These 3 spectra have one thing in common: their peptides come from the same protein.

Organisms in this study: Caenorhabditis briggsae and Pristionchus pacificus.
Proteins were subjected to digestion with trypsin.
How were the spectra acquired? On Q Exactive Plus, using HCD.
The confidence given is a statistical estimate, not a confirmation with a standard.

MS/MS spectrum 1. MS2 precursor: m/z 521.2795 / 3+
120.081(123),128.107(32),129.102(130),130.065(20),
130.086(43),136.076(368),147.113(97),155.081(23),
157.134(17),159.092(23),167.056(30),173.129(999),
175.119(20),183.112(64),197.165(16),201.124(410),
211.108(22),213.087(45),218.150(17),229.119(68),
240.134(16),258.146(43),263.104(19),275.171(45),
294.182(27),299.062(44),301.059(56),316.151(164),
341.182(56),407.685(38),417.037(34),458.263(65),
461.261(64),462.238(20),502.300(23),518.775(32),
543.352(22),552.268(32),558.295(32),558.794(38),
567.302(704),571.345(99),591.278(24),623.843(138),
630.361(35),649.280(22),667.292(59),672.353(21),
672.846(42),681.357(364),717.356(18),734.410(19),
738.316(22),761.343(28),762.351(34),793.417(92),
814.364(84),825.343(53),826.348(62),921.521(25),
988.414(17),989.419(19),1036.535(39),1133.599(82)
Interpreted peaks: y1 at 147.11, y2 at 218.15, y3 at 275.17, y5 at 502.30, y6 at 630.36, y7 at 793.42, y8 at 921.52, y8²⁺ at 461.26, y9 at 1036.54, y9²⁺ at 518.78, y10 at 1133.60, y10²⁺ at 567.30, y11²⁺ at 623.84, y12²⁺ at 681.36, b2 at 201.12, b3 at 316.15, b12²⁺ at 672.85, y1-H2O at 129.10, y1-NH3 at 130.09, y3-NH3 at 258.15, y10-H2O²⁺ at 558.30, y10-NH3²⁺ at 558.79, y12-H2O²⁺ at 672.35, b2-H2O at 183.11, a2 at 173.13, PD internal at 213.09, ID internal at 229.12, PDK internal at 341.18, Imm-Y at 136.08
Best match: SIDLPDKYQNLGAK, probability 99%
Another precursor seems to contribute: KESLLYSM(ox)EWEK, charge 3, m/z 520.25; its peaks: b4 at 458.26, y3 at 462.24, b5 at 571.35, y4 at 591.28, b6 at 734.41, y5 at 738.32, y6 at 825.34, y7 at 988.41

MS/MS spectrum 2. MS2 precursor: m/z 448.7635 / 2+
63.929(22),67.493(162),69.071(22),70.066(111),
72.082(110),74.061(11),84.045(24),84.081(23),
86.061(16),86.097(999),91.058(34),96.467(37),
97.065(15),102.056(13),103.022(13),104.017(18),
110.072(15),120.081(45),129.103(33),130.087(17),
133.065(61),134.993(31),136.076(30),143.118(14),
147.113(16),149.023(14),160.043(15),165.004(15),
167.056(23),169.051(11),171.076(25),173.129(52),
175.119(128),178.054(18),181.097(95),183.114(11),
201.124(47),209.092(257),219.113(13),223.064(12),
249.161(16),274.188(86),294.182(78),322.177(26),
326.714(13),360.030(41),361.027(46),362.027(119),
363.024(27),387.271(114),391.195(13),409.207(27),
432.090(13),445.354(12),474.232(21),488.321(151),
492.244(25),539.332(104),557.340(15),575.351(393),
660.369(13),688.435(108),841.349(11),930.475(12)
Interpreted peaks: y1 at 175.12, y2 at 274.19, y3 at 387.27, y4 at 488.32, y5 at 575.35, y6 at 688.44, b2 at 209.09, b3 at 322.18, b4 at 409.21, y5-H2O at 557.34, b4-H2O at 391.20, b5-H2O at 492.24, a1 at 84.05, a2 at 181.10, a3 at 294.18, IS-CO internal at 173.13, IS-H2O internal at 183.11, IS internal at 201.12, Imm-P at 70.07, Imm-V at 72.08, Imm-T at 74.06, Imm-L/I at 86.10
Best match: (pyro)-QPISTIVR, probability 99%

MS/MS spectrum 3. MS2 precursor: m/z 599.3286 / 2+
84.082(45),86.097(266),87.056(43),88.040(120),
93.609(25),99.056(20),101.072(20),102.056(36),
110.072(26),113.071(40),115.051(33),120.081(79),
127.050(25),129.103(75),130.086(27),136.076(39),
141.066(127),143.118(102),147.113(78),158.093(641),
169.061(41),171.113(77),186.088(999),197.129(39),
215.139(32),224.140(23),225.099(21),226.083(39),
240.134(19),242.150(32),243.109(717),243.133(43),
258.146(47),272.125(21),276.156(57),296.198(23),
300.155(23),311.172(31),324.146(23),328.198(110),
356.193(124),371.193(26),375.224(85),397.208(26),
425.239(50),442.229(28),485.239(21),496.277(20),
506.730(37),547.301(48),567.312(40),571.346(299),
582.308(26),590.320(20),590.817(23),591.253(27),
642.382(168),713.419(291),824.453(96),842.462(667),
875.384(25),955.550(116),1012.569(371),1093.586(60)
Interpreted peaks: y1 at 147.11, y2 at 276.16, y3 at 375.22, y5 at 571.35, y6 at 642.38, y7 at 713.42, y8 at 842.46, y9 at 955.55, y10 at 1012.57, b2 at 186.09, b3 at 243.11, b4 at 356.19, b5 at 485.24, y1-H2O at 129.10, y1-NH3 at 130.09, y2-H2O at 258.15, y8-H2O at 824.45, b2-NH3 at 169.06, b3-H2O at 225.10, b3-NH3 at 226.08, a1 at 87.06, a2 at 158.09, a4 at 328.20, parent-H2O²⁺ at 590.32, parent-NH3²⁺ at 590.82, GI-CO internal at 143.12, GI internal at 171.11, PV internal at 197.13, IE-CO internal at 215.14, AAP internal at 240.13, AGI internal at 242.15, IE internal at 243.13, EAA internal at 272.13, PVV internal at 296.20, GIE internal at 300.16, AGIE internal at 371.19, PVVE internal at 425.24, Imm-K-NH3 at 84.08, Imm-L/I at 86.10, Imm-E at 102.06
Best match: NAGIEAAPVVEK, probability 99%

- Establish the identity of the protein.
  Heat shock protein 60 (WBGene00115030, A0A8R1YK42, Pristionchus pacificus).

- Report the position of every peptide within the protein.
  SIDLPDKYQNLGAK (77-90), QPISTIVR (468-475), NAGIEAAPVVEK (476-487).

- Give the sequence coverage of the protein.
  Residue count: 34 covered of 570 total (6%).